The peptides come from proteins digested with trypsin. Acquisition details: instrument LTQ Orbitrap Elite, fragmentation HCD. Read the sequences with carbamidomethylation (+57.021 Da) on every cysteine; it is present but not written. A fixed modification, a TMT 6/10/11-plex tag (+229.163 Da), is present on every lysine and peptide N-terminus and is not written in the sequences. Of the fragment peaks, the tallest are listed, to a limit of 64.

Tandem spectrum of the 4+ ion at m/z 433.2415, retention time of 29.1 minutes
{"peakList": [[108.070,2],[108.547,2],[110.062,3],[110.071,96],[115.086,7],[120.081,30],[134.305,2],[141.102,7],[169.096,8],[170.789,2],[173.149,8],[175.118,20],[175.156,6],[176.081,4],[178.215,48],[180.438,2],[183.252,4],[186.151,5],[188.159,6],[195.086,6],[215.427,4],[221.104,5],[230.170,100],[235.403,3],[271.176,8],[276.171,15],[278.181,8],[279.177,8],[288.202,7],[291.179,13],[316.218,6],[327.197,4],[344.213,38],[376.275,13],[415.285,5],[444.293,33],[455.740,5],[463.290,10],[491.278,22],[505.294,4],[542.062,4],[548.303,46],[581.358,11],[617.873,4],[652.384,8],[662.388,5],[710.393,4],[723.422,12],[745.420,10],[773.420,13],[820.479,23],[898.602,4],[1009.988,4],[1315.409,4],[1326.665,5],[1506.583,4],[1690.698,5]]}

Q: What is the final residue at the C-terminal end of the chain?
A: Arginine, written R.

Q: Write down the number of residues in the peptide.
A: 14 residues in total.

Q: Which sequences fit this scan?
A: {"NFGPQHPAAHGVLR": "firm"}

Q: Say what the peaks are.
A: imm H = 110.071 | imm F = 120.081 | PA-CO internal = 141.102 | PA internal = 169.096 | y1 = 175.118 | HG internal = 195.086 | whole tag = 230.170 | y2-NH3 = 271.176 | y2 = 288.202 | y5++ = 291.179 | a1 = 316.218 | b1 = 344.213 | y4 = 444.293 | b6++ = 455.740 | a2 = 463.290 | b2 = 491.278 | b3 = 548.303 | y5 = 581.358 | y6 = 652.384 | y7 = 723.422 | a5 = 745.420 | b5 = 773.420 | y8 = 820.479 | b11-NH3 = 1326.665

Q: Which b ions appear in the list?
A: b1, b2, b3, b5 and b6.

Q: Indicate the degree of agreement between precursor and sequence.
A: The calculated m/z equals 433.2417; accordingly, the error equals -0.4 ppm.

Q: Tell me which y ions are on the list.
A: y1, y2, y4, y5, y6, y7 and y8.